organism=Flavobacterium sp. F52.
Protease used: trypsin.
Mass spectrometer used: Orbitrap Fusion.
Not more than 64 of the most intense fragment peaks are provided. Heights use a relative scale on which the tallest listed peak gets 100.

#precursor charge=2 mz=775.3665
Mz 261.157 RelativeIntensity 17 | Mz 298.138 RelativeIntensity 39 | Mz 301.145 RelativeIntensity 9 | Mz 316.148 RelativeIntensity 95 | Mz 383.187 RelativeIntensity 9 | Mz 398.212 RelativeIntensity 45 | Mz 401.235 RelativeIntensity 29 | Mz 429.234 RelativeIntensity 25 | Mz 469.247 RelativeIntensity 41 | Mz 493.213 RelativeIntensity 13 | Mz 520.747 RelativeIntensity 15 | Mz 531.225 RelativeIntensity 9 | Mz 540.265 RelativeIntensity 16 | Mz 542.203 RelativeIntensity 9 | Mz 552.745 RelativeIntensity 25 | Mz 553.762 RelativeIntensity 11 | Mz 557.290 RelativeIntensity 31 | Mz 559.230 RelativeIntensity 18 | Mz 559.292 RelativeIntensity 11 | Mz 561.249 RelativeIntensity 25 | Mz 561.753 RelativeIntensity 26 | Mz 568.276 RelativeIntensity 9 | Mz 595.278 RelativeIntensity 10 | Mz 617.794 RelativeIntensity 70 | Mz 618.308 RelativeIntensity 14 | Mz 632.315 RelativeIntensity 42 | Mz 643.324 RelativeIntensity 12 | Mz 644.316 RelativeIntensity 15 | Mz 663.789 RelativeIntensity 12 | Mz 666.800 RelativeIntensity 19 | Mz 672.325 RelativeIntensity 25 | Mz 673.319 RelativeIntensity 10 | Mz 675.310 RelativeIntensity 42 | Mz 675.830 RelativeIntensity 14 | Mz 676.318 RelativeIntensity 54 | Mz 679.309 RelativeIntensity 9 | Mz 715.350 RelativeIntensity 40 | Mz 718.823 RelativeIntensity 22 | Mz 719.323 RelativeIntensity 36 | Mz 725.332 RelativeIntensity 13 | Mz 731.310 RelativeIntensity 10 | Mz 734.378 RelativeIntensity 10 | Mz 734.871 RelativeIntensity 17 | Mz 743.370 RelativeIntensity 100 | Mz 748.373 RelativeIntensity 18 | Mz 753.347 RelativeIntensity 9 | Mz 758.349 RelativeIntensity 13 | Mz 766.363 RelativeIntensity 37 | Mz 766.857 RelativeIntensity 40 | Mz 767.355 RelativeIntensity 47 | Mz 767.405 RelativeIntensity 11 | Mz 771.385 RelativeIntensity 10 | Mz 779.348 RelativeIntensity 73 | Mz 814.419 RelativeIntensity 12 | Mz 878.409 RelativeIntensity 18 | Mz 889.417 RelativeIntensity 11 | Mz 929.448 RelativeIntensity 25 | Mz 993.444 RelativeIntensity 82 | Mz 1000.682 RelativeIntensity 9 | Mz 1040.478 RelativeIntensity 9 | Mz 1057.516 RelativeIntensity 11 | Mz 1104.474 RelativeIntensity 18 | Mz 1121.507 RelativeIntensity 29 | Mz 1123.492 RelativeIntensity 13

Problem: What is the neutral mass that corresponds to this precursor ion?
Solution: By the relation M = (m/z − 1.00728) × 2, M is 1548.718 Da.

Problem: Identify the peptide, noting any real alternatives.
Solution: LSDLQDVM[Oxidation]YAHNK (0.99)

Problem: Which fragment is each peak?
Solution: y2 = 261.157, y3 = 398.212, y4 = 469.247, y5 = 632.315, y6 = 779.348, y7 = 878.409, y8 = 993.444, y9 = 1121.507, y9++ = 561.249, y10++ = 617.794, y11++ = 675.310, y12++ = 718.823, b3 = 316.148, b4 = 429.234, b5 = 557.290, b6 = 672.325, b7 = 771.385, y6-CH4SO = 715.350, y7-CH4SO = 814.419, y8-CH4SO = 929.448, y9-NH3 = 1104.474, y9-NH3++ = 552.745, y11-NH3++ = 666.800, b3-H2O = 298.138, b5-NH3 = 540.265, a4 = 401.235, p-CH4SO++ = 743.370, p-H2O++ = 766.363, p-NH3++ = 766.857, y9++ iso1 = 561.753, y12++ iso1 = 719.323, p-NH3++ iso1 = 767.355